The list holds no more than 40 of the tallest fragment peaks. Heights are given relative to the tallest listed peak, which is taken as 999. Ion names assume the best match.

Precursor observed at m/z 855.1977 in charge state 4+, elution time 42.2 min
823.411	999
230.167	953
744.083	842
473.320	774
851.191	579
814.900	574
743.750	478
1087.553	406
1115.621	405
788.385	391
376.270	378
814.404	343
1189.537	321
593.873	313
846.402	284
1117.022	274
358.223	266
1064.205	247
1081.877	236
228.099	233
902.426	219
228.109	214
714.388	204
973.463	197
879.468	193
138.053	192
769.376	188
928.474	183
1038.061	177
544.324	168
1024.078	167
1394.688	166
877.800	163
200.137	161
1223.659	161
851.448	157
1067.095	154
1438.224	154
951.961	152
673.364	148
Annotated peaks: 230.167 = cleaved tag, 744.083 = y14+++ 13C, 473.320 = y2, 743.750 = y14+++, 788.385 = b5, 376.270 = y1, 1189.537 = b9, 593.873 = y6++, 358.223 = b1, 902.426 = b6, 714.388 = PSGK[TMT6plex]D internal, 973.463 = b7, 544.324 = b3, 951.961 = b14++, 673.364 = b4
Best match: [TMT6plex]-QSVEDNASEPSGK[TMT6plex]DVDDVQEK[TMT6plex]PK[TMT6plex] (near certain, 99%)
PTMs: a TMT 6/10/11-plex tag on the N-terminus, a TMT 6/10/11-plex tag on K13, a TMT 6/10/11-plex tag on K21 and a TMT 6/10/11-plex tag on K23
Chemical formula: C134[13C]16H245N33[15N]4O52
Theoretical neutral mass: 3416.8082 Da
Matched intensity: 45%
Bonds covered: 11 of 22
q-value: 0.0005
From protein: Molybdopterin synthase catalytic subunit (Mocs2, Q9Z223)
Position in protein: 22-44
Observed mass: 3416.762 Da
Residues the ladder does not order: S2-V3, S8-E9, P10-D14, V15-D17, V18-K21

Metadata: Sample origin: Mus musculus. Sample conditions: run type: fraction series; material: striatum; mixed conditions: vehicle + L-dopa and sitagliptin + L-dopa; fraction: fraction 01. The protease here was trypsin. The mass spectrometer used was Orbitrap Exploris 240, with HCD as the fragmentation method.